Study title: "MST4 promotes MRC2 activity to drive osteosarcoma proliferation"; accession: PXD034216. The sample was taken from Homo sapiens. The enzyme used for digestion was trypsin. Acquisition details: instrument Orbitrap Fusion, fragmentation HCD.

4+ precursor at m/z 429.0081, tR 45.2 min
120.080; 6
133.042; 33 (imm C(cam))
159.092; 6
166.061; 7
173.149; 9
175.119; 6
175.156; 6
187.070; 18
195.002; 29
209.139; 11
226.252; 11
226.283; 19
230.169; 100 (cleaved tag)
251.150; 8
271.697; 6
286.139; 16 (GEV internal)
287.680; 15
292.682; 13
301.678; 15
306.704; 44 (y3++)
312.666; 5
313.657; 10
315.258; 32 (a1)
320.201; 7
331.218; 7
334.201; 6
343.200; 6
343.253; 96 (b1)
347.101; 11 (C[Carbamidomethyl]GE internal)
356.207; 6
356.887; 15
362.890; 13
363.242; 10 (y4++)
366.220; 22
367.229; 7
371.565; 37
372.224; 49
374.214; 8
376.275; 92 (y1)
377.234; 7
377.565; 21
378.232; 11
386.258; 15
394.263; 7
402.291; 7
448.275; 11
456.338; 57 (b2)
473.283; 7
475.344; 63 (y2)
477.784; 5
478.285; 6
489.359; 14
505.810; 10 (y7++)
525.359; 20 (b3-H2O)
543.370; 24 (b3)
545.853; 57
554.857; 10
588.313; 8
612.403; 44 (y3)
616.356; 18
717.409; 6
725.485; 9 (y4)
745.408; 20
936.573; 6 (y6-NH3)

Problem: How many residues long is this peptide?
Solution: Residue count: 11.

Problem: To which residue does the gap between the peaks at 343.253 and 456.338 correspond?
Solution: A gap of 113.085 fits leucine or isoleucine (L/I), residue mass 113.084.

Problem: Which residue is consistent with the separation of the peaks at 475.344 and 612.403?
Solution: That is a gap of 137.059, so it matches histidine (H) (residue mass 137.059).

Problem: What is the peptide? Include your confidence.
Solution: [TMT6plex]-ILSC[Carbamidomethyl]GEVIHVK[TMT6plex]
Posterior probability: 0.99